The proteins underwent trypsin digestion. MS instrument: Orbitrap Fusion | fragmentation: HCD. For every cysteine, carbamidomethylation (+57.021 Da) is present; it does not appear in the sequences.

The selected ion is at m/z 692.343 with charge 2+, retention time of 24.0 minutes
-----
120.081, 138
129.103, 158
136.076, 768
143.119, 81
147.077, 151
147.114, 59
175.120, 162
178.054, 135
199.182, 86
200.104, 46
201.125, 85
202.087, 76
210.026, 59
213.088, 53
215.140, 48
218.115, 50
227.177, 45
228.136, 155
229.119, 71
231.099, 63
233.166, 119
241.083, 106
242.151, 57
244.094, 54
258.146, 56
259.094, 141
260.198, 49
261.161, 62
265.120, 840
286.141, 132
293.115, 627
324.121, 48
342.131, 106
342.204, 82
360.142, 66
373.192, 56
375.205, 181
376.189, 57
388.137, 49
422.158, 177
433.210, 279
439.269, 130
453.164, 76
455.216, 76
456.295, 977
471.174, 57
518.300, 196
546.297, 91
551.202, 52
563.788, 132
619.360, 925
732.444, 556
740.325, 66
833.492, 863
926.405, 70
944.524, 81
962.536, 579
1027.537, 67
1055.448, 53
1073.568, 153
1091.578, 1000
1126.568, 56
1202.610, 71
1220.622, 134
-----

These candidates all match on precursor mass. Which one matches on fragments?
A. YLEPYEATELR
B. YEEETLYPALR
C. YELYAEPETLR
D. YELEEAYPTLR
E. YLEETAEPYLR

Answer: B
The number of matched b and y ions is 3 for A, 12 for B, 6 for C, 5 for D and 2 for E.

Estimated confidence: 0.99
Fragment assignments:
immonium Y 136.08
y1 175.12
internal ET-18 213.09
internal TL 215.14
internal ET 231.10
internal EE-18 241.08
internal EE 259.09
a2 265.12
b2 293.12
internal EET-18 342.13
internal EET 360.14
internal EEE 388.14
b3 422.16
y4-17 439.27
y4 456.30
y9^2+ 546.30
b4 551.20
y5 619.36
y6 732.44
y7 833.49
y8-18 944.52
y8 962.54
y9-18 1073.57
y9 1091.58
y10-18 1202.61
y10 1220.62